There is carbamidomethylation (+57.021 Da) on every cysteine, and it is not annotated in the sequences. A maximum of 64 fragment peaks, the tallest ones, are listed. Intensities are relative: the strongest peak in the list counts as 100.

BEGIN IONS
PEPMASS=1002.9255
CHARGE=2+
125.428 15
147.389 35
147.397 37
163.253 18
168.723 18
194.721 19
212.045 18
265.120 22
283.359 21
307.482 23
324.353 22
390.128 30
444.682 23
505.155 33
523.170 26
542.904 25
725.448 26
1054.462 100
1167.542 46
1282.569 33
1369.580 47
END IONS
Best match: EYDDLSDLNSMEMESVK (strong, 90%)
Formula: C82H129N19O35S2
Theoretical neutral mass: 2003.8340 Da
Explained intensity: 46%
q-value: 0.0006
Neutral mass: 2003.836 Da
Residues the ladder does not order: E1-D4, L5-S6, N9-K17
Fragment assignments:
m/z 265.120: a2
m/z 390.128: b3-H2O
m/z 505.155: b4-H2O
m/z 523.170: b4
m/z 1054.462: y9
m/z 1167.542: y10
m/z 1282.569: y11

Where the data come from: Organisms in this study: Spodoptera frugiperda and Trichoplusia ni. The sample: strain: High Five; material: cells; extract: tryptic peptides, high pH reversed-phase prefractionated; method: MaxQuant Andromeda peak list, HCD FTMS. Peptides were produced with trypsin as the protease. Fragment peaks have been charge-reduced to 1+ wherever their charge could be determined.